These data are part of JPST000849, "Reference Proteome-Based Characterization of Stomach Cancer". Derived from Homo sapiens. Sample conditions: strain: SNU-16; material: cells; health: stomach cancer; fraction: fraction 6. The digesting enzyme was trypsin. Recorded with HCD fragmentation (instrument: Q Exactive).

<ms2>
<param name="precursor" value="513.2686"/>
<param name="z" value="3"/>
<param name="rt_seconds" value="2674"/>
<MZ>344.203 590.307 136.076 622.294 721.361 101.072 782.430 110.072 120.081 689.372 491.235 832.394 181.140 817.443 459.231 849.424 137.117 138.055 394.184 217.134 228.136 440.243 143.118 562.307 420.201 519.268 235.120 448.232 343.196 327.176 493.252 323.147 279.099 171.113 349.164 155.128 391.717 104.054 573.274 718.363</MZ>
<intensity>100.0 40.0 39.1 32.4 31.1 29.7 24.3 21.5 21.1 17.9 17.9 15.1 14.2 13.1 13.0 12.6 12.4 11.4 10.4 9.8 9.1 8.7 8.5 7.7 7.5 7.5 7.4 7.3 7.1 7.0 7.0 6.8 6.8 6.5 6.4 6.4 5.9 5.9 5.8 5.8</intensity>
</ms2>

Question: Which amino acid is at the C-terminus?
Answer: Arginine, R.

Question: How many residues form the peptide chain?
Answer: The peptide is 13 residues long.

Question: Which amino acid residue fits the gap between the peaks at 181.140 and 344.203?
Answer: The interval measures 163.063 and matches tyrosine (Y), residue mass 163.063.

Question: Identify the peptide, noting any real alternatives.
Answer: VPHNAAVQVYDYR(+6)
Confidence: 0.99

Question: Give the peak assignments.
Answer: 101.072 -> imm. Q; 110.072 -> imm. H; 136.076 -> imm. Y; 143.118 -> int(AV-CO); 171.113 -> int(AV); 181.140 -> y1; 228.136 -> int(VQ); 235.120 -> int(PH); 279.099 -> int(YD); 323.147 -> int(HNA); 327.176 -> y2-NH3; 344.203 -> y2; 349.164 -> int(PHN); 394.184 -> int(HNAA); 420.201 -> int(PHNA); 448.232 -> b4; 459.231 -> y3; 491.235 -> int(PHNAA); 519.268 -> b5; 573.274 -> b6-NH3; 590.307 -> b6; 622.294 -> y4; 689.372 -> b7; 721.361 -> y5; 817.443 -> b8; 832.394 -> y6-NH3; 849.424 -> y6